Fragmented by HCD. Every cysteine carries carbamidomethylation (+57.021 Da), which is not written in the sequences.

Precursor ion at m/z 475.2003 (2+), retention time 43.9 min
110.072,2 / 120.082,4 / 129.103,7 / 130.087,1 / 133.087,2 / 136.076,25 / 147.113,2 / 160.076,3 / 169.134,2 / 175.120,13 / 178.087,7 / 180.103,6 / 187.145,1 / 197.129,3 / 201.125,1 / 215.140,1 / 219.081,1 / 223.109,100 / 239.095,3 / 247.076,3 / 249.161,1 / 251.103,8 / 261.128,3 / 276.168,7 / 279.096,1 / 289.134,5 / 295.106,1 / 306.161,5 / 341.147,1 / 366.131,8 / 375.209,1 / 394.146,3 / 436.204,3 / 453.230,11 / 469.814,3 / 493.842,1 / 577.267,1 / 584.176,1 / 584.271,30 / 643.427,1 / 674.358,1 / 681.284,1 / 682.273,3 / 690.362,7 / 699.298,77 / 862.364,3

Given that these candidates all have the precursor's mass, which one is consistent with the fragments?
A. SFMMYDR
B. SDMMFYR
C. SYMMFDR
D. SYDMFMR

Option: D; peptide: SYDMFMR. b and y ions matched to peaks: 2 for A, 2 for B, 4 for C and 8 for D.

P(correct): 0.99
Explained peaks:
| m/z | ion |
|---|---|
| 120.082 | imm F |
| 136.076 | imm Y |
| 175.120 | y1+ |
| 219.081 | int(DM-CO) |
| 223.109 | a2+ |
| 247.076 | int(DM) |
| 251.103 | b2+ |
| 279.096 | int(YD) |
| 289.134 | y2-NH3+ |
| 306.161 | y2+ |
| 341.147 | y5-H2O++ |
| 366.131 | b3+ |
| 394.146 | int(DMF) |
| 436.204 | y3-NH3+ |
| 453.230 | y3+ |
| 584.271 | y4+ |
| 681.284 | y5-H2O+ |
| 682.273 | y5-NH3+ |
| 699.298 | y5+ |
| 862.364 | y6+ |